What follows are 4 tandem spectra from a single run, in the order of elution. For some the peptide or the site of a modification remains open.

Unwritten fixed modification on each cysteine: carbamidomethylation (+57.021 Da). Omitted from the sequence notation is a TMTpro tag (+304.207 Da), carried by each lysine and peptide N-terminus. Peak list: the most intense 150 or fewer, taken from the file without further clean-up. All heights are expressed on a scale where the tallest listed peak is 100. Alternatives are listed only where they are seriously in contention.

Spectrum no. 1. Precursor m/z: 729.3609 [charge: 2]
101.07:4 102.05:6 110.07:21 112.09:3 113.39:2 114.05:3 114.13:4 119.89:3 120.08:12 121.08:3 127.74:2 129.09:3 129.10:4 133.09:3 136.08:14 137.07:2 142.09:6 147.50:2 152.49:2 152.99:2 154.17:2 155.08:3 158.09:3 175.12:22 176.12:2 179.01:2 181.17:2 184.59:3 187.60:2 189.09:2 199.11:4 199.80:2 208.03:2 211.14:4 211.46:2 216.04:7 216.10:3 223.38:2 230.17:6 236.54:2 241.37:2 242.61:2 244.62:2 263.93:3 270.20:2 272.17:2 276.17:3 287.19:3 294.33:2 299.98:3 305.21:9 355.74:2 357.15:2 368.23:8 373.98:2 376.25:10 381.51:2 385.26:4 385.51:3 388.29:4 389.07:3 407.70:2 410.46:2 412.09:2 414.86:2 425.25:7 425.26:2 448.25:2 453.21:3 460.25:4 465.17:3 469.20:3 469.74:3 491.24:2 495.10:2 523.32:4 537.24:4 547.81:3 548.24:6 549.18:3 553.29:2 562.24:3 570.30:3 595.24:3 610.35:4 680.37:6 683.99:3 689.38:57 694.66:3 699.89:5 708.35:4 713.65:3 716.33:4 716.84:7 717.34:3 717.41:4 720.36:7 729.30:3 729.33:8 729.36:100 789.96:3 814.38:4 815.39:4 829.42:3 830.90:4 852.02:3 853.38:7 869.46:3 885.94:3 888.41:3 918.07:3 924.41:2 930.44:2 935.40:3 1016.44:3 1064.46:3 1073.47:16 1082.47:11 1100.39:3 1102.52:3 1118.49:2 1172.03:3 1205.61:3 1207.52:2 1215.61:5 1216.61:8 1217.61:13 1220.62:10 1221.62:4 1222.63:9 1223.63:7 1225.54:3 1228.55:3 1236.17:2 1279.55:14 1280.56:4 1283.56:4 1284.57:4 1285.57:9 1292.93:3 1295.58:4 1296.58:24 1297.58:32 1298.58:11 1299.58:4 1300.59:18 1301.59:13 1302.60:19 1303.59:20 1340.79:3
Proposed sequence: AFSY[Phospho]YGPLR
Reliability: probable, 90%
Other contenders: AFSYY[Phospho]GPLR [unlikely, 10%]
The site of the modification is ambiguous.
Precursor mass error: -0.3 ppm
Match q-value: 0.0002
Source protein: Serine/arginine-rich splicing factor 7 (SRSF7, Q16629)
Residues: 30-38
Order taken from the database: P7-L8
Annotation for the first candidate: [(175.12, "y1"), (385.26, "y3"), (935.40, "y7"), (1082.47, "y8"), (376.25, "b1"), (523.32, "b2"), (610.35, "b3"), (853.38, "b4"), (1016.44, "b5"), (1073.47, "b6"), (158.09, "y1-NH3"), (368.23, "y3-NH3"), (425.25, "y4-NH3"), (1064.46, "y8-H2O"), (680.37, "parent-H3PO4²⁺"), (720.36, "parent-H2O²⁺"), (729.36, "parent²⁺"), (112.09, "immonium R-NH3"), (120.08, "immonium F"), (136.08, "immonium Y"), (216.04, "immonium Y(ph)"), (305.21, "tag ion"), (121.08, "immonium F iso1"), (176.12, "y1 iso1")]

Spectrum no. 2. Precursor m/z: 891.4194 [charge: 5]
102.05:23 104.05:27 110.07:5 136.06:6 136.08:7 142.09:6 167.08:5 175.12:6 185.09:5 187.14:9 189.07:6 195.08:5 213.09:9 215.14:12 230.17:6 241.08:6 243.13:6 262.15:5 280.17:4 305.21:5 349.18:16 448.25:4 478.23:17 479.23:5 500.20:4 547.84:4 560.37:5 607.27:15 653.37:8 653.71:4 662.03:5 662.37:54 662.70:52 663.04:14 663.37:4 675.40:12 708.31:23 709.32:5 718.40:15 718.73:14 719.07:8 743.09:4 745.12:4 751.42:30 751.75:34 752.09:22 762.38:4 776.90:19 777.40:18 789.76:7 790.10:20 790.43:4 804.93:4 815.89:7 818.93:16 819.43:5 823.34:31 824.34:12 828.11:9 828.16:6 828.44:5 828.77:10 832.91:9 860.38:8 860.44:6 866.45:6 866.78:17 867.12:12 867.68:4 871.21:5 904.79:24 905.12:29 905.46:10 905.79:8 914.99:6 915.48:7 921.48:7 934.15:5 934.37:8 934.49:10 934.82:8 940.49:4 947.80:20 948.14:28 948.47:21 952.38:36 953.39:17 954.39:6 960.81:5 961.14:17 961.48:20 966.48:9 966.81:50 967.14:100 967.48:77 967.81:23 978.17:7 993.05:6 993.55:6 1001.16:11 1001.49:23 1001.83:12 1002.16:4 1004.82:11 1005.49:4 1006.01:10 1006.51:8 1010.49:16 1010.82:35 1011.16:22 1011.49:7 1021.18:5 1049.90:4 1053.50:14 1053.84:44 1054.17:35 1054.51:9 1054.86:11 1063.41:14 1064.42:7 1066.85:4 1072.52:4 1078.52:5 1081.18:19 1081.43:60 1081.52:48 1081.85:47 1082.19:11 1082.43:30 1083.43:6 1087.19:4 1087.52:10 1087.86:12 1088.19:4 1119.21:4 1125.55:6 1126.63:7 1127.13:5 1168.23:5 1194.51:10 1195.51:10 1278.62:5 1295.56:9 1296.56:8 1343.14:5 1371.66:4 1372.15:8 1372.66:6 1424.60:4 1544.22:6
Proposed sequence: AAIDKSY[Phospho]DKPAVDDDDEGMETLEEDTEESSR
Reliability: probable, 90%
Other contenders: AAIDKS[Phospho]YDKPAVDDDDEGMETLEEDTEESSR [unlikely, 10%]
The site of the modification is ambiguous.
Precursor mass error: +2.2 ppm
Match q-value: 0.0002
Source protein: Partitioning defective 3 homolog (PARD3, Q8TEW0)
Residues: 927-957
Order taken from the database: A1-I3, K5-D8, P10-A11
Annotation for the first candidate: [(175.12, "y1"), (262.15, "y2"), (349.18, "y3"), (478.23, "y4"), (607.27, "y5"), (708.31, "y6"), (823.34, "y7"), (952.38, "y8"), (1081.43, "y9"), (1194.51, "y10"), (1295.56, "y11"), (1424.60, "y12"), (560.37, "b3"), (675.40, "b4"), (776.90, "b8²⁺"), (993.05, "b9²⁺"), (662.37, "b9³⁺"), (718.40, "b11³⁺"), (1126.63, "b12²⁺"), (751.42, "b12³⁺"), (789.76, "b13³⁺"), (828.11, "b14³⁺"), (866.45, "b15³⁺"), (904.79, "b16³⁺"), (947.80, "b17³⁺"), (966.81, "b18³⁺"), (1010.49, "b19³⁺"), (1053.50, "b20³⁺"), (1087.19, "b21³⁺"), (934.37, "y8-H2O"), (1063.41, "y9-H2O"), (187.14, "internal TL-CO"), (189.07, "internal GM"), (215.14, "internal TL"), (243.13, "internal LE"), (102.05, "immonium E"), (104.05, "immonium M"), (136.08, "immonium Y"), (305.21, "tag ion"), (479.23, "y4 iso1"), (662.70, "b9³⁺ iso1"), (663.04, "b9³⁺ iso2"), (663.37, "b9³⁺ iso3"), (709.32, "y6 iso1"), (718.73, "b11³⁺ iso1"), (719.07, "b11³⁺ iso2"), (751.75, "b12³⁺ iso1"), (752.09, "b12³⁺ iso2"), (777.40, "b8²⁺ iso1"), (824.34, "y7 iso1"), (828.44, "b14³⁺ iso1"), (828.77, "b14³⁺ iso2"), (866.78, "b15³⁺ iso1"), (867.12, "b15³⁺ iso2"), (905.12, "b16³⁺ iso1"), (905.46, "b16³⁺ iso2"), (905.79, "b16³⁺ iso3"), (948.14, "b17³⁺ iso1"), (948.47, "b17³⁺ iso2"), (953.39, "y8 iso1"), (954.39, "y8 iso2"), (967.14, "b18³⁺ iso1"), (967.48, "b18³⁺ iso2"), (967.81, "b18³⁺ iso3"), (993.55, "b9²⁺ iso1"), (1010.82, "b19³⁺ iso1"), (1011.16, "b19³⁺ iso2"), (1011.49, "b19³⁺ iso3"), (1053.84, "b20³⁺ iso1"), (1054.17, "b20³⁺ iso2"), (1054.51, "b20³⁺ iso3"), (1064.42, "y9-H2O iso1"), (1087.52, "b21³⁺ iso1"), (1087.86, "b21³⁺ iso2"), (1088.19, "b21³⁺ iso3"), (1127.13, "b12²⁺ iso1"), (1195.51, "y10 iso1"), (1296.56, "y11 iso1")]

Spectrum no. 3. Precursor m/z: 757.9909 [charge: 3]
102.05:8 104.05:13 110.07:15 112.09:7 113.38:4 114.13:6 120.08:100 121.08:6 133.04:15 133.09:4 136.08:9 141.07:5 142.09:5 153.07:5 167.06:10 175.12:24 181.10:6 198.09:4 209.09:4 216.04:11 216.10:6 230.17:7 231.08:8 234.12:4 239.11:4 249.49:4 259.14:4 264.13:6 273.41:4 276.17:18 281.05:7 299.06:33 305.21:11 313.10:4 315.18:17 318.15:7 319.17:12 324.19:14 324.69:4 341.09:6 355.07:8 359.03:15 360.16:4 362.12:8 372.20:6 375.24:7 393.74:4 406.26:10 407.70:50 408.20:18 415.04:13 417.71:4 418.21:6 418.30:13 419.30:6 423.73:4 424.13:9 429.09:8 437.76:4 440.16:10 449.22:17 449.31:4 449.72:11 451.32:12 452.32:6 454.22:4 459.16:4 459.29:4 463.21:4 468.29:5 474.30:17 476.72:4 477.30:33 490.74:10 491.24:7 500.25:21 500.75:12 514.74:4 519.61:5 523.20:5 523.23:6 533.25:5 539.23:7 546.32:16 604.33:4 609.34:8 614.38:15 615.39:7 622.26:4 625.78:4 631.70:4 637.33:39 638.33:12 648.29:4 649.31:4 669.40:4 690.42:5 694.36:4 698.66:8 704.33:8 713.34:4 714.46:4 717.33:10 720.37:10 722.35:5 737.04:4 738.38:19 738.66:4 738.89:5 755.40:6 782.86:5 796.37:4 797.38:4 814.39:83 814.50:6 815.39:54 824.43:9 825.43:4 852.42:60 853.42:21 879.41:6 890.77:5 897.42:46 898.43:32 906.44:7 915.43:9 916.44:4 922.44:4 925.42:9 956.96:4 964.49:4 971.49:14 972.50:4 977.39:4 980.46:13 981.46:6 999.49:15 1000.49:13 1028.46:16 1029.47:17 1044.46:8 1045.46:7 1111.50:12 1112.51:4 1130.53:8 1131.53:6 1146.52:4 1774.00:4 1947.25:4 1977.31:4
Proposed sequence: TACTNFMM[Oxidation]T[Phospho]PY[Phospho]VVTR
Reliability: possible, 50%
Other contenders: TACTNFM[Oxidation]MT[Phospho]PY[Phospho]VVTR [possible, 45%]
The site of the modification is ambiguous.
Source protein: Mitogen-activated protein kinase 9 (MAPK9, P45984)
Residues: 175-189
Annotation for the first candidate: [(175.12, "y1"), (276.17, "y2"), (375.24, "y3"), (474.30, "y4"), (717.33, "y5"), (814.39, "y6"), (407.70, "y6²⁺"), (406.26, "b1"), (477.30, "b2"), (637.33, "b3"), (738.38, "b4"), (852.42, "b5"), (999.49, "b6"), (1130.53, "b7"), (259.14, "y2-NH3"), (796.37, "y6-H2O"), (897.42, "y7-H3PO4"), (977.39, "y7-H2O"), (449.22, "y7-H3PO4²⁺"), (1044.46, "y8-H3PO4"), (459.29, "b2-H2O"), (720.37, "b4-H2O"), (449.31, "a2"), (609.34, "a3"), (824.43, "a5"), (971.49, "a6"), (198.09, "internal TN-H2O"), (216.10, "internal TN"), (313.10, "internal PY[Phospho]-CO"), (341.09, "internal PY[Phospho]"), (440.16, "internal PY[Phospho]V"), (523.20, "internal CTNF"), (539.23, "internal PY[Phospho]VV"), (104.05, "immonium M"), (112.09, "immonium R-NH3"), (120.08, "immonium F"), (133.04, "immonium C(cam)"), (136.08, "immonium Y"), (216.04, "immonium Y(ph)"), (305.21, "tag ion"), (121.08, "immonium F iso1"), (408.20, "y6²⁺ iso1"), (449.72, "y7-H3PO4²⁺ iso1"), (638.33, "b3 iso1"), (815.39, "y6 iso1"), (825.43, "a5 iso1"), (853.42, "b5 iso1"), (898.43, "y7-H3PO4 iso1"), (972.50, "a6 iso1"), (1000.49, "b6 iso1"), (1045.46, "y8-H3PO4 iso1"), (1131.53, "b7 iso1")]

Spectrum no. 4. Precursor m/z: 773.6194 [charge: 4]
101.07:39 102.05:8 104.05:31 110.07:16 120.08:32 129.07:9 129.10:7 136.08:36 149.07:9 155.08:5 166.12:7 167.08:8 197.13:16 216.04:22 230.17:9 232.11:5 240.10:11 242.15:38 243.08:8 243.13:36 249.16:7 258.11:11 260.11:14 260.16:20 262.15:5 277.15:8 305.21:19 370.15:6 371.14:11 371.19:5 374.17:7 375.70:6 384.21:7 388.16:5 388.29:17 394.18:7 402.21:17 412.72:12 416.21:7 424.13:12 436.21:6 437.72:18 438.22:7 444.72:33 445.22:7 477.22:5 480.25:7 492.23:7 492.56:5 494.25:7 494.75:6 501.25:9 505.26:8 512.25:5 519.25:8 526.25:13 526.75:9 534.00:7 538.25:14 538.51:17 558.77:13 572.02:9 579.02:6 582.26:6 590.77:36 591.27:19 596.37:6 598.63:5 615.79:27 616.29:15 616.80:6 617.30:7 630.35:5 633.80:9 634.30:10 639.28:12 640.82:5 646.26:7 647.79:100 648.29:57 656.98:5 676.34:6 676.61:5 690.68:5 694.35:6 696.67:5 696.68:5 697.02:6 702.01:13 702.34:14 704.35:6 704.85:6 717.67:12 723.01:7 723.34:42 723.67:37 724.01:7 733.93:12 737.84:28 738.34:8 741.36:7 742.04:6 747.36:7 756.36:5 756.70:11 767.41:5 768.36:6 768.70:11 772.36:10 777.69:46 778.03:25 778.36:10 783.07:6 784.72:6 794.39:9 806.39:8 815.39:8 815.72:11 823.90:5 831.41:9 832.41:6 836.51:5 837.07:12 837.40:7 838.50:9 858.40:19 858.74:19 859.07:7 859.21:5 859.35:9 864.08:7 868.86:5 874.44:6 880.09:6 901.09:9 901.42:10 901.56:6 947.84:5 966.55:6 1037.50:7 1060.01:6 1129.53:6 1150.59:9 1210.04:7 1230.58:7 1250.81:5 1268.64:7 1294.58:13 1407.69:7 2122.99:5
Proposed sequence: M[Oxidation]QNHGYENPTY[Phospho]KYLEQMQI
Reliability: possible, 40%
Other contenders: M[Oxidation]QNHGYENPT[Phospho]YKYLEQMQI [unlikely, 30%]; M[Oxidation]QNHGYENPTYKY[Phospho]LEQMQI [unlikely, 30%]
The site of the modification is ambiguous.
Source protein: Amyloid beta precursor like protein 2 (APLP2, Q06481)
Residues: 745-763
Annotation for the first candidate: [(260.16, "y2"), (519.25, "y4"), (694.35, "b3"), (831.41, "b4"), (416.21, "b4²⁺"), (444.72, "b5²⁺"), (526.25, "b6²⁺"), (590.77, "b7²⁺"), (1294.58, "b8"), (647.79, "b8²⁺"), (723.34, "b12³⁺"), (777.69, "b13³⁺"), (815.39, "b14³⁺"), (858.40, "b15³⁺"), (901.09, "b16³⁺"), (242.15, "y2-H2O"), (243.13, "y2-NH3"), (374.17, "y3-NH3"), (501.25, "y4-H2O"), (630.35, "b3-CH4SO"), (676.34, "b3-H2O"), (767.41, "b4-CH4SO"), (436.21, "b5-NH3²⁺"), (582.26, "b7-NH3²⁺"), (1230.58, "b8-CH4SO"), (639.28, "b8-NH3²⁺"), (737.84, "b10-H2O²⁺"), (859.35, "b11-H2O²⁺"), (232.11, "internal QM-CO"), (240.10, "internal EQ-H2O"), (249.16, "internal YL-CO"), (258.11, "internal EQ"), (260.11, "internal QM"), (277.15, "internal YL"), (371.19, "internal LEQ"), (388.16, "internal QMQ"), (596.37, "internal KY"), (838.50, "internal KYLE"), (874.44, "internal PTY[Phospho]K"), (1037.50, "internal PTY[Phospho]KY"), (1150.59, "internal PTY[Phospho]KYL"), (101.07, "immonium Q"), (102.05, "immonium E"), (104.05, "immonium M"), (110.07, "immonium H"), (136.08, "immonium Y"), (216.04, "immonium Y(ph)"), (305.21, "tag ion"), (445.22, "b5²⁺ iso1"), (526.75, "b6²⁺ iso1"), (591.27, "b7²⁺ iso1"), (648.29, "b8²⁺ iso1"), (723.67, "b12³⁺ iso1"), (724.01, "b12³⁺ iso2"), (738.34, "b10-H2O²⁺ iso1"), (778.03, "b13³⁺ iso1"), (778.36, "b13³⁺ iso2"), (815.72, "b14³⁺ iso1"), (832.41, "b4 iso1"), (858.74, "b15³⁺ iso1"), (859.07, "b15³⁺ iso2"), (901.42, "b16³⁺ iso1")]

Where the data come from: Taxon: Homo sapiens. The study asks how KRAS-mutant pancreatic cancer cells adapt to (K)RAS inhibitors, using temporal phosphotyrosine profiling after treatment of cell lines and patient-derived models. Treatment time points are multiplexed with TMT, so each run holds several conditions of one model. Experimental condition: material: pancreatic cancer cells. Digestion protease: trypsin. Which instrument and fragmentation? Orbitrap Exploris 480 and HCD.